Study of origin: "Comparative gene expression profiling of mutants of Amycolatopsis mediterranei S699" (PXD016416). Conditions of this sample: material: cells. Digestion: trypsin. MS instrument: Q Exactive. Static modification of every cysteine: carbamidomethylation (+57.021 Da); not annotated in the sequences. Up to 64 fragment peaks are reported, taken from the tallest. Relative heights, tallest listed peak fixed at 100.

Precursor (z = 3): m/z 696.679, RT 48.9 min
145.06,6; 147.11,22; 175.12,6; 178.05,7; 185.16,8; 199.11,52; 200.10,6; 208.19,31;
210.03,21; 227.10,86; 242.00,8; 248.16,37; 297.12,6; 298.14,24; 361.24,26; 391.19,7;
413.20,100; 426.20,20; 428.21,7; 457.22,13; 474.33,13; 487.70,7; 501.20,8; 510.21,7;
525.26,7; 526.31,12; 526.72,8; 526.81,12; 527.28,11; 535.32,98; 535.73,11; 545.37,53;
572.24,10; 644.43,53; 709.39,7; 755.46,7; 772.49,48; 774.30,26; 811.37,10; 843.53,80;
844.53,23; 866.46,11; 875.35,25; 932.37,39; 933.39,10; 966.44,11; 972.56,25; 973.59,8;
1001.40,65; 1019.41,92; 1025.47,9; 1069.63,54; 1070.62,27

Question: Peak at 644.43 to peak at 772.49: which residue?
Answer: The residue matching the gap of 128.06 is glutamine (Q), residue mass 128.06.

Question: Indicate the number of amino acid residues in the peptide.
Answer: 20 residues long.

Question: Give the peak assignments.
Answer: 535.32 is y10++, 1019.41 is b10, 227.10 is int(PE), 843.53 is y8, 1001.40 is b10-H2O, 1069.63 is y10, 545.37 is y5, 644.43 is y6, 199.11 is int(PE-CO), 772.49 is y7, 932.37 is b9, 248.16 is y2, 361.24 is y3, 774.30 is b7, 875.35 is b8, 972.56 is y9, 298.14 is int(PEA), 147.11 is y1, 426.20 is int(PEAQ), 474.33 is y4, 457.22 is b4, 526.81 is y10-NH3++, 526.31 is y10-H2O++, 572.24 is b5, 501.20 is b10-H2O++, 428.21 is int(EAQV), 755.46 is y7-NH3, 510.21 is b10++, 200.10 is int(AQ), 145.06 is int(GS)

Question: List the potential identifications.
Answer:
#1 YGVHDSDTGSPEAQVALLTK, probability 0.99

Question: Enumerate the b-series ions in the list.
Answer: b4, b5, b7, b8, b9 and b10.

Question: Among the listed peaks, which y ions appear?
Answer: y1, y2, y3, y4, y5, y6, y7, y8, y9 and y10.

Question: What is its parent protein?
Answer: Small ribosomal subunit protein uS15 (rpsO, A0A9R0UBK1), residues 15 to 34.

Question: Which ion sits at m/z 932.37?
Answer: Assignment for m/z 932.37: b9, i.e. the first 9 residues (YGVHDSDTG), charge 1+.